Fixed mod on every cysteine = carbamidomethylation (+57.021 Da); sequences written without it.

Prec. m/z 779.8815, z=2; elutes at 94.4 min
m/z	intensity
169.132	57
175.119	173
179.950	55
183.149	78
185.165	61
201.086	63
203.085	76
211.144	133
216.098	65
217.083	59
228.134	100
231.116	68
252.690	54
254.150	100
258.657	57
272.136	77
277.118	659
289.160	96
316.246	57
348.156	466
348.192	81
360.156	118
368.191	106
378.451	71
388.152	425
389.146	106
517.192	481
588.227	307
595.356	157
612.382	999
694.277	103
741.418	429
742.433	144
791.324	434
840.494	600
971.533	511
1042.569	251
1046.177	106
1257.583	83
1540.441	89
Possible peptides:
* [-17.0265]-QEFEAMVEPLLNR: high
Error: -0.8 ppm
Bonds covered: 8 of 12
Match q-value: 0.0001
Organism: Madurella mycetomatis
Observed mass: 1557.748 Da
Peak identities: y1+ at 175.119, internal-PL-CO at 183.149, internal-EA at 201.086, internal-AM at 203.085, internal-PL at 211.144, internal-LN at 228.134, internal-MV at 231.116, y2-NH3+ at 272.136, internal-EF at 277.118, y2+ at 289.160, internal-FEA at 348.156, a3+ at 360.156, b3+ at 388.152, b4+ at 517.192, b5+ at 588.227, y5-NH3+ at 595.356, y5+ at 612.382, y6+ at 741.418, y7+ at 840.494, y8+ at 971.533, y9+ at 1042.569

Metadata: The sample originates from Madurella mycetomatis. Madurella mycetomatis grain formation was studied in a Galleria mellonella larval infection model by transcriptomics. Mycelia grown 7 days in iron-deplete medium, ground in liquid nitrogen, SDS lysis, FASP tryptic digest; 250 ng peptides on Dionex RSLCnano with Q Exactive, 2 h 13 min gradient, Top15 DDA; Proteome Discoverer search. Sample details: strain: MM55; material: mycelia; treatment: iron limitation; time: 7 days; medium: iron-deplete yeast nitrogen base with glucose and glutamine, pH 6.5; extract: SDS lysate, FASP tryptic digest. The enzyme used for digestion was trypsin. Precursors were fragmented using HCD; instrument: Q Exactive.